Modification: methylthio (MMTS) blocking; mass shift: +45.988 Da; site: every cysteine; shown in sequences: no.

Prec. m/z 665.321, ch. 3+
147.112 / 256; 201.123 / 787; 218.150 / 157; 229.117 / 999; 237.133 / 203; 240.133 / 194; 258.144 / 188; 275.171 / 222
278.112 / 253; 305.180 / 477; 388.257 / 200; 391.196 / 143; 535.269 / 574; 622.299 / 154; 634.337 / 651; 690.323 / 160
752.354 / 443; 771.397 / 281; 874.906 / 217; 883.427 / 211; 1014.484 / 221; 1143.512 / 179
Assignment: VEEKEHVENEHVTESAK (99%)
PTMs: none; Elemental formula: C83H132N24O33; Matched intensity: 86%; Source protein: Cell wall assembly regulator SMI1 (SMI1, P32566); Measured neutral mass: 1992.941 Da; Order not shown by the fragments: V1-E2, E3-E5, N9-E10, T13-E14
Peaks accounted for:
147.11,y1
218.15,y2
305.18,y3
535.27,y5
634.34,y6
771.40,y7
1014.48,y9
1143.51,y10
690.32,y12(2+)
883.43,y15(2+)
229.12,b2
752.35,b6
874.91,y15-NH3(2+)
201.12,a2
237.13,int(HV)
240.13,int(EK-H2O)
258.14,int(EK)

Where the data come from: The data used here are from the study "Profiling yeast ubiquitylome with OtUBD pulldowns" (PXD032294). Organism(s): Saccharomyces cerevisiae. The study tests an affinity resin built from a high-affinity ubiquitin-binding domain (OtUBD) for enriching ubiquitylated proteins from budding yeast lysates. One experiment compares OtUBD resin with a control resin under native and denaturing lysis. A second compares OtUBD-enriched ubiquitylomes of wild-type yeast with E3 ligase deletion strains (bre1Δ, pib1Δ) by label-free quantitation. Sample details: material: whole cell lysate, affinity pulldown eluate; medium: YPD; time: mid-exponential phase. The digesting enzyme was trypsin. The mass spectrometer was Q Exactive.